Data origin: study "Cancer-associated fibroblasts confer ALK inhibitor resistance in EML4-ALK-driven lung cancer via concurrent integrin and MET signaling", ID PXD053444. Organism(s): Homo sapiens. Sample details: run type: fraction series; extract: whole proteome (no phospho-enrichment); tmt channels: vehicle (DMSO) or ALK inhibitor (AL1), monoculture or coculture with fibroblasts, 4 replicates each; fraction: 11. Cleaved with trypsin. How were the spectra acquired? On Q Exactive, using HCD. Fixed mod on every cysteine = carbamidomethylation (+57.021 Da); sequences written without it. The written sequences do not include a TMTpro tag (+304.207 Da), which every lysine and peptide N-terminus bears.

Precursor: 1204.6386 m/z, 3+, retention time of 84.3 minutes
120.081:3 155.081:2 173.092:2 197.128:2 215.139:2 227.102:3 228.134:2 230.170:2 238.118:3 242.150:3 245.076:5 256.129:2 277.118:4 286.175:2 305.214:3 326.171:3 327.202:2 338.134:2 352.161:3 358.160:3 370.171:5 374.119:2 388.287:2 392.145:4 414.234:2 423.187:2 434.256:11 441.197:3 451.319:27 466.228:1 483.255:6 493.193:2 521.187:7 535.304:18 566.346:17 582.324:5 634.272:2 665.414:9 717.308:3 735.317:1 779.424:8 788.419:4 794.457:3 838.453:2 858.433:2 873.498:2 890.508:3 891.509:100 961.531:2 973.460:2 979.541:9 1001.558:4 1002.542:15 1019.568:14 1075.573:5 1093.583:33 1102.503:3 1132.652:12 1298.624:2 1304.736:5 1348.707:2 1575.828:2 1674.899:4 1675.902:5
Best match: ETPFLSNPGTNLVFEDEITALQPEVDK [99%]
Mods: only the fixed ones; Molecular formula: C150[13C]14H257N33[15N]4O53; Error: +1.0 ppm; Bonds covered: 17 of 26; Source protein: 5'-nucleotidase (NT5E, P21589); Residues: 180-206; Organism: Homo sapiens
Peak identities:
120.081,imm F
155.081,internal PG
173.092,internal TA
197.128,internal IT-H2O
215.139,internal IT
227.102,internal PE
228.134,internal NL
238.118,internal PGT-H2O
242.150,internal LQ
245.076,internal ED
256.129,internal PGT
277.118,internal FE
286.175,internal ITA
305.214,cleaved tag
326.171,internal PEV
327.202,internal NLV
358.160,internal DEI
370.171,internal NPGT
374.119,internal EDE
392.145,internal FED
414.234,internal TALQ
434.256,b1
441.197,internal PEVD
451.319,y1
483.255,internal PGTNL
521.187,internal FEDE
535.304,b2
566.346,y2
582.324,internal PGTNLV
665.414,y3
779.424,b4
794.457,y4
873.498,y5-H2O
891.509,y5
961.531,b6-H2O
979.541,b6
1001.558,y6-H2O
1002.542,y6-NH3
1019.568,y6
1075.573,y16^2
1093.583,b7
1132.652,y7
1304.736,y9
1348.707,b10
1575.828,b12
1674.899,b13
1675.902,b13 isotope